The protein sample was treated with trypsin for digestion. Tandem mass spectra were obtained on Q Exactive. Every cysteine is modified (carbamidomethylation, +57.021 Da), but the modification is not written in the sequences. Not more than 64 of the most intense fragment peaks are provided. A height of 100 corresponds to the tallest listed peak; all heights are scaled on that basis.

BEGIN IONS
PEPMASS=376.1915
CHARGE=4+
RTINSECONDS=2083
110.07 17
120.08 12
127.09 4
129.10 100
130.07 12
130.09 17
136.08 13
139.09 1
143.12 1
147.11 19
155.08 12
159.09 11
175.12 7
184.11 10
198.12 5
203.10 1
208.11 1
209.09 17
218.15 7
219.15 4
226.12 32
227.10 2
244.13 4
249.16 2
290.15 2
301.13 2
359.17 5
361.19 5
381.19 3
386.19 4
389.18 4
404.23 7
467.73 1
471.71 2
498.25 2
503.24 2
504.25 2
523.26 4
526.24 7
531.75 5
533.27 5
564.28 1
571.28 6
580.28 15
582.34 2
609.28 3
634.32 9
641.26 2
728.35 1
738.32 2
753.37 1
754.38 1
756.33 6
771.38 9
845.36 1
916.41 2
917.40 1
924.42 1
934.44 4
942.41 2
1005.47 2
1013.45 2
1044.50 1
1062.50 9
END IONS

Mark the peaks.
* 147.11 = y1
* 218.15 = y2
* 404.23 = y3
* 533.27 = y4
* 634.32 = y5
* 771.38 = y6
* 386.19 = y6++
* 934.44 = y7
* 467.73 = y7++
* 1005.47 = y8
* 503.24 = y8++
* 1062.50 = y9
* 531.75 = y9++
* 580.28 = y10++
* 290.15 = b8+++
* 129.10 = y1-H2O
* 130.09 = y1-NH3
* 753.37 = y6-H2O
* 1044.50 = y9-H2O
* 571.28 = y10-H2O++
* 226.12 = int. PGA
* 389.18 = int. PGAY
* 110.07 = imm(H)
* 136.08 = imm(Y)
* 159.09 = imm(W)

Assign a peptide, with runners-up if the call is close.
* VDKPGAYHTEWAK [99%]

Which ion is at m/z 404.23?
Ion y3 is the peak at m/z 404.23: the last 3 residues (WAK), charge 1+.

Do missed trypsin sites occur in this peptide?
There are none.